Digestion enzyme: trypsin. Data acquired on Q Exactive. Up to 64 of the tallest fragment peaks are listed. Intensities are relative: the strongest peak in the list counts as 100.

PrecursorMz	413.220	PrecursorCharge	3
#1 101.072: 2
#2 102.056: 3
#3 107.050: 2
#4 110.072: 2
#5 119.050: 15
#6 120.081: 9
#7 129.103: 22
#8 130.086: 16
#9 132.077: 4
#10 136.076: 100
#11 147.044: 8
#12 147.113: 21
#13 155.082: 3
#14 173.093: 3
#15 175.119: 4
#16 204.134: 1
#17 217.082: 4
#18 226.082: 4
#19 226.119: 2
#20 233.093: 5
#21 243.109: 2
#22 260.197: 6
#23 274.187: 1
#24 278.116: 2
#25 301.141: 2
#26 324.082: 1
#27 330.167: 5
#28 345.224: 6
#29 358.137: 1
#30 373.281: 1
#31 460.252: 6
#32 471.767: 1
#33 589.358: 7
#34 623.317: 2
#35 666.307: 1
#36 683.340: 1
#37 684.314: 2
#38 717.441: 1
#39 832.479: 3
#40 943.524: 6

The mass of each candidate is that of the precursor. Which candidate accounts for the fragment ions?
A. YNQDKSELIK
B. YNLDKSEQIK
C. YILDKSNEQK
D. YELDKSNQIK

Candidate A. b and y ions matched: 6 for A, 3 for B, 1 for C and 2 for D.

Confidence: secure
Peak labels:
- y1+ +K, 147.113
- y2+ +I, 260.197
- y3+ +L, 373.281
- y5+ +SE, 589.358
- y7+ +DK, 832.479
- b2+ +YN, 278.116
- y1-H2O+, 129.103
- y1-NH3+, 130.086
- y8-H2O++, 471.767
- int SE, 217.082
- int NQ, 243.109
- int SEL, 330.167
- int NQD, 358.137
- imm. Q, 101.072
- imm. E, 102.056
- imm. Y, 136.076